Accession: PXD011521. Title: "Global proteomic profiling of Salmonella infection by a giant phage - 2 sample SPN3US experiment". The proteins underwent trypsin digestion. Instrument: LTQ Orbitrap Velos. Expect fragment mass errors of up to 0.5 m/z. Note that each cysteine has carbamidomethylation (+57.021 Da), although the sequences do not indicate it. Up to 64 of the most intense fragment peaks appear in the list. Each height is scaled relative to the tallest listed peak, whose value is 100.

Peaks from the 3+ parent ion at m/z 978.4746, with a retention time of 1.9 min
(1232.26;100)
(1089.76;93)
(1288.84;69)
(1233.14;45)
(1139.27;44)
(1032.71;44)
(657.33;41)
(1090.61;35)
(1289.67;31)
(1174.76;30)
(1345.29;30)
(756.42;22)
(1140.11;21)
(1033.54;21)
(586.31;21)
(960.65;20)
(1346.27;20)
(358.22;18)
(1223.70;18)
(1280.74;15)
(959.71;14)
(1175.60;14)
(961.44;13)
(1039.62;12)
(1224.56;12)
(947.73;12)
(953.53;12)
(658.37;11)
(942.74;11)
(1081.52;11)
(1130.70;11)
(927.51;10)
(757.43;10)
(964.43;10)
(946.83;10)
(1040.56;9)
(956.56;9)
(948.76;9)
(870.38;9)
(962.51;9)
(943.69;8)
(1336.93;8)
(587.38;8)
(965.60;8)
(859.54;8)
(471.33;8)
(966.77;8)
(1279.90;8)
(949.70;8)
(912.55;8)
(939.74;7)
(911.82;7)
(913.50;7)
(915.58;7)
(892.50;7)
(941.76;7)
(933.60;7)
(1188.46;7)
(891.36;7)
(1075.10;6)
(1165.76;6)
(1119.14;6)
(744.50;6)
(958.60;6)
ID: (+26)-FAIIDAVNGDEYLSGLAECFHLPEAR (40%)
Observed mass: 2932.402 Da
Fragment annotation:
* 946.83 = y16^2+
* 1032.71 = y18^2+ +GD
* 1089.76 = y19^2+ +N
* 1139.27 = y20^2+ +V
* 1174.76 = y21^2+ +A
* 1232.26 = y22^2+ +D
* 1288.84 = y23^2+ +I
* 859.54 = y23^3+
* 1345.29 = y24^2+ +I
* 358.22 = b3 +(+26)-FAI
* 471.33 = b4 +I
* 586.31 = b5 +D
* 657.33 = b6 +A
* 756.42 = b7 +V
* 870.38 = b8 +N
* 927.51 = b9 +G
* 587.38 = b5 isotope
* 658.37 = b6 isotope
* 757.43 = b7 isotope